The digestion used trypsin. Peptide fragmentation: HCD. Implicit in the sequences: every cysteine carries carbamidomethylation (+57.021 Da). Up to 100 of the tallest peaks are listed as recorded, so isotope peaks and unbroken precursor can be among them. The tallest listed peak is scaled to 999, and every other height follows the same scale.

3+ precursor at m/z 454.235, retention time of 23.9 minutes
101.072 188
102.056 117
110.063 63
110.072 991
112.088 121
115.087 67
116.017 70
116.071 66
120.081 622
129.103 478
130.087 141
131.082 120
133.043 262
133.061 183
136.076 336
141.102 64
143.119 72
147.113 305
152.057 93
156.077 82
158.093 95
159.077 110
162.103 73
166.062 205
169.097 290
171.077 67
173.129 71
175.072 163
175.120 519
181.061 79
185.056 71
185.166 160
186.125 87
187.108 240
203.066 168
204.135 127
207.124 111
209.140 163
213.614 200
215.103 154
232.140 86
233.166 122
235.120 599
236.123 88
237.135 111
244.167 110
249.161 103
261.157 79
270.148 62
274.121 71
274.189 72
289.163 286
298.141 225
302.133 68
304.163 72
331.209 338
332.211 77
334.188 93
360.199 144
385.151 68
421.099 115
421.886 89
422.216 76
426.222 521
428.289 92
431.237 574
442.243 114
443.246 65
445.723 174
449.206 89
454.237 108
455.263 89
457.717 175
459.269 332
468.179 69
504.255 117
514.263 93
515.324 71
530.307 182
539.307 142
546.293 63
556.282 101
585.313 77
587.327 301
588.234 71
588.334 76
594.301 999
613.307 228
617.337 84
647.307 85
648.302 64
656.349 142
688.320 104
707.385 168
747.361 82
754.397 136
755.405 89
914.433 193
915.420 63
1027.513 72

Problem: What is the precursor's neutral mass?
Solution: Multiplying (m/z − 1.00728) by 3 gives a neutral mass of 1359.683 Da.

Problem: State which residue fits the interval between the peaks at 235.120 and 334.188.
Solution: The interval measures 99.068 and matches valine (V), residue mass 99.068.

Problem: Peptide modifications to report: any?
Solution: No, there is none to report.

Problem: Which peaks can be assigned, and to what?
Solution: 110.072: imm H, 112.088: imm R-NH3, 133.043: imm C(cam), 158.093: y1-NH3, 175.120: y1, 207.124: a2, 213.614: y4++, 232.140: y2, 235.120: b2, 236.123: b2 isotope, 289.163: y3, 334.188: b3, 421.886: y11+++, 422.216: y11+++ isotope, 426.222: y4, 449.206: y8-NH3++, 454.237: precursor+++, 457.717: y8++, 514.263: y9++, 539.307: y5, 556.282: b10-H2O++, 754.397: y7, 755.405: y7 isotope, 914.433: y8, 1027.513: y9

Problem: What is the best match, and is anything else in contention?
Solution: PHVICNTLHGGR
Confidence: 99%
Alternatives: none found